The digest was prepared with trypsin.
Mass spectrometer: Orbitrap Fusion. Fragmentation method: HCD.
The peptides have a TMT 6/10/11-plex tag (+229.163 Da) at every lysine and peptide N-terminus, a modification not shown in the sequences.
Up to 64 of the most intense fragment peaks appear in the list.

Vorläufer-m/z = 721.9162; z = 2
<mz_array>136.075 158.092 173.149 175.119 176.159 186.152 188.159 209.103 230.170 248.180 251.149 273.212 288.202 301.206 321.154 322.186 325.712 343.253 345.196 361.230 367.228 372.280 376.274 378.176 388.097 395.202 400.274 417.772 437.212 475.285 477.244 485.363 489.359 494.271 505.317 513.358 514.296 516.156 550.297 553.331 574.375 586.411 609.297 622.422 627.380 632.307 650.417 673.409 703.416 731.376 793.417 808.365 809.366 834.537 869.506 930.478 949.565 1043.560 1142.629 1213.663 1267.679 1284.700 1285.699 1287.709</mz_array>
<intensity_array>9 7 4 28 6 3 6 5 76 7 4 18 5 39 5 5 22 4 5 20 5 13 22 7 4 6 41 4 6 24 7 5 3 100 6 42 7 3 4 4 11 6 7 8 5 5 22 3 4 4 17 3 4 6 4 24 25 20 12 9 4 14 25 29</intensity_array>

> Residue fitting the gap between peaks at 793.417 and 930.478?
Peak-to-peak difference 137.061; matches histidine (H), residue mass 137.059.

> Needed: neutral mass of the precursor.
In daltons, 1441.818, from (m/z − 1.00728) × 2.

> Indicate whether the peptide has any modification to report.
No, nothing to report.

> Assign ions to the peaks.
y(1) = 175.119, y(3) = 395.202, y(4) = 494.271, y(5) = 609.297, y(7) = 793.417, y(8) = 930.478, y(9) = 1043.560, y(10) = 1142.629, b(1) = 301.206, b(2) = 400.274, b(3) = 513.358, b(4) = 650.417, b(5) 2+ = 361.230, b(6) = 834.537, b(6) 2+ = 417.772, b(7) = 949.565, b(7) 2+ = 475.285, b(9) 2+ = 553.331, y(1)-NH3 = 158.092, y(2)-NH3 = 321.154, y(3)-NH3 = 378.176, y(4)-NH3 = 477.244, a(1) = 273.212, a(2) = 372.280, a(3) = 485.363, a(4) = 622.422, internal-HA = 209.103, internal-LH = 251.149, internal-LHA = 322.186, internal-HAID = 437.212, immonium Y = 136.075, tag ion = 230.170

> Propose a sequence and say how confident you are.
{"AVLHAIDVGYR": "confident, 99%"}

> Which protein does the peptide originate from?
NADP-dependent oxidoreductase domain-containing protein (Ar6, Q9VZK8), residues 35 to 45.

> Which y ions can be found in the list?
y1, y3, y4, y5, y7, y8, y9 and y10.

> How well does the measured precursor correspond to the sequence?
m/z (calc) = 721.9195; error = -4.6 ppm.